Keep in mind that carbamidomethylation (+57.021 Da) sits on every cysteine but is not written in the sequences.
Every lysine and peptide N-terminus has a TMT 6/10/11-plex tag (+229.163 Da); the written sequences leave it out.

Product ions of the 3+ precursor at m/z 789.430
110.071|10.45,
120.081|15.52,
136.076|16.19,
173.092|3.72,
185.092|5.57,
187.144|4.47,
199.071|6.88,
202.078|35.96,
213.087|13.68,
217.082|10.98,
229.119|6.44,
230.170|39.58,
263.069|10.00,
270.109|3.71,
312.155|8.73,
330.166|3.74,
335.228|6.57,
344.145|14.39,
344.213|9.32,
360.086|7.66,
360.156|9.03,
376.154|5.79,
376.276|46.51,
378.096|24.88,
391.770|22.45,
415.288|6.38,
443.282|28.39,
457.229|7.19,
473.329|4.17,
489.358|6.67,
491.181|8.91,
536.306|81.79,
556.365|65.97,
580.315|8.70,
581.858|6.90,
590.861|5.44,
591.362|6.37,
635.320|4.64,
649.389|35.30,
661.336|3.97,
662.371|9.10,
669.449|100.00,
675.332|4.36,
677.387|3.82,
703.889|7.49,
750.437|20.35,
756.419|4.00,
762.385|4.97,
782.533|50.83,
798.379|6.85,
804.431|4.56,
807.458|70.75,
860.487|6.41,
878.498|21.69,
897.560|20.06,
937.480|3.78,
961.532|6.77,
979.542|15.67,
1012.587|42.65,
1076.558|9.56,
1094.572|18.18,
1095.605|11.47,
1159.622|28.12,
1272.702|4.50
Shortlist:
  NVILIDDM[Oxidation]IDTAGTLCK	very high
Modified residues: oxidation on M8
Molecular formula: C96[13C]8H178N22[15N]2O33S2
Calculated mass: 2365.2639 Da
Share of listed intensity explained: 76%
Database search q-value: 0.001
Residues whose order the peaks leave open: none
Ion assignments: 376.276 is y(1), 536.306 is y(2), 649.389 is y(3), 750.437 is y(4), 807.458 is y(5), 878.498 is y(6), 979.542 is y(7), 1094.572 is y(8), 344.213 is b(1), 443.282 is b(2), 556.365 is b(3), 669.449 is b(4), 782.533 is b(5), 897.560 is b(6), 1012.587 is b(7), 1159.622 is b(8), 1272.702 is b(9), 860.487 is y(6)-H2O, 961.532 is y(7)-H2O, 1076.558 is y(8)-H2O, 415.288 is a(2), 173.092 is int. TA, 199.071 is int. DT-H2O, 217.082 is int. DT, 229.119 is int. ID, 263.069 is int. DM[Oxidation], 312.155 is int. IDT-H2O, 330.166 is int. IDT, 344.145 is int. IDD, 376.154 is int. DM[Oxidation]I, 378.096 is int. DDM[Oxidation], 457.229 is int. LIDD, 491.181 is int. IDDM[Oxidation], 230.170 is whole tag

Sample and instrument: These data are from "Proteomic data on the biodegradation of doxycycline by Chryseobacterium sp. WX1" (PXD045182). The sample under study is from Chryseobacterium sp. P567. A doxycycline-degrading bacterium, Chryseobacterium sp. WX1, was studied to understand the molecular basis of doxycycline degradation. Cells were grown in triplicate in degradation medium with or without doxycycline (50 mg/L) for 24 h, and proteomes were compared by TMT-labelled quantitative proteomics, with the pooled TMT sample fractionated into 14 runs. Conditions of this sample: strain: WX1; material: cells; time: 24 h; medium: doxycycline degradation medium. Proteins were cut into peptides with trypsin. For these measurements the instrument was Orbitrap Exploris 480 and fragmentation was done by HCD.